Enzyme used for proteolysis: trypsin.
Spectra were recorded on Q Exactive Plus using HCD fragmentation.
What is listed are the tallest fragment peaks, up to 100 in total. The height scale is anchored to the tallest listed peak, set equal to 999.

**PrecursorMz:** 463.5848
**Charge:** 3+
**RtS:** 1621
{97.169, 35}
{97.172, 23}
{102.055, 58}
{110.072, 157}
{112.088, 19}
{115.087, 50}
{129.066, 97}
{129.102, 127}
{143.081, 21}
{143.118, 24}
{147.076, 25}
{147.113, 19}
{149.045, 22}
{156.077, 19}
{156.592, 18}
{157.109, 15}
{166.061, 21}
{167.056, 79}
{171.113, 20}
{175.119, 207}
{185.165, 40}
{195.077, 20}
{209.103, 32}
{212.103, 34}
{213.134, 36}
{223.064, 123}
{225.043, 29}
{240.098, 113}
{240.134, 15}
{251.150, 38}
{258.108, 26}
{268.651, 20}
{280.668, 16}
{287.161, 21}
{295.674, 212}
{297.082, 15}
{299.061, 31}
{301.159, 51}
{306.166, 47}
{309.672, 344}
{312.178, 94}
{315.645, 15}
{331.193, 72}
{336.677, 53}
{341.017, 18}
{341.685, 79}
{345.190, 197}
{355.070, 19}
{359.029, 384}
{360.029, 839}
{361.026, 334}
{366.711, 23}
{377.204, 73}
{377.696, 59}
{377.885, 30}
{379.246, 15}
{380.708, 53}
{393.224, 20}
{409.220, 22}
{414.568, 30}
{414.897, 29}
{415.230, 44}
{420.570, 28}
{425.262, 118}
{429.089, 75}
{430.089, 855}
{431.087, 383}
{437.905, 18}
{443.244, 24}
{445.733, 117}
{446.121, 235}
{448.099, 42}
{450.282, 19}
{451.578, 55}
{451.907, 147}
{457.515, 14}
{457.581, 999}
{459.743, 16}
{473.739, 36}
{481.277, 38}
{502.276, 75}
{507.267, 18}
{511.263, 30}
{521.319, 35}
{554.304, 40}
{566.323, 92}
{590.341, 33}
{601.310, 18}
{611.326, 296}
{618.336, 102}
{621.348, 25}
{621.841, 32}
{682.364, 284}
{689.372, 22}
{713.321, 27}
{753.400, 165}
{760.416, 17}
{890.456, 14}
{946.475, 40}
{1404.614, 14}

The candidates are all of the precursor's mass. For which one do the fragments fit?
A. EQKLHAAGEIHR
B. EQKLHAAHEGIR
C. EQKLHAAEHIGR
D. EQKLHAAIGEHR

A, peptide EQKLHAAGEIHR. b and y ions matched: 17 for A, 12 for B, 12 for C and 14 for D.

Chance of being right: 99%
Peak labels: 102.055 [a1] | 110.072 [imm(H)] | 112.088 [imm(R-NH3)] | 115.087 [internal AA-CO] | 129.066 [internal AG] | 143.081 [internal AA] | 156.592 [y2++] | 157.109 [y1-H2O] | 175.119 [y1] | 209.103 [internal HA] | 213.134 [y3++] | 240.098 [b2-H2O] | 251.150 [internal LH] | 258.108 [b2] | 268.651 [y4-H2O++] | 306.166 [y5++] | 309.672 [b5-H2O++] | 312.178 [y2] | 341.685 [y6++] | 345.190 [b6-H2O++] | 377.204 [y7++] | 377.885 [y10+++] | 379.246 [internal KLH] | 380.708 [b7-H2O++] | 393.224 [internal LHAA] | 409.220 [b8-H2O++] | 420.570 [y11+++] | 425.262 [y3] | 445.733 [y8++] | 450.282 [internal KLHA] | 457.581 [precursor-H2O+++] | 473.739 [b9-H2O++] | 481.277 [b4-H2O] | 502.276 [y9++] | 554.304 [y4] | 566.323 [y10++] | 611.326 [y5] | 618.336 [b5-H2O] | 621.348 [y11-H2O++] | 621.841 [y11-NH3++] | 682.364 [y6] | 689.372 [b6-H2O] | 753.400 [y7] | 760.416 [b7-H2O] | 890.456 [y8] | 946.475 [b9-H2O]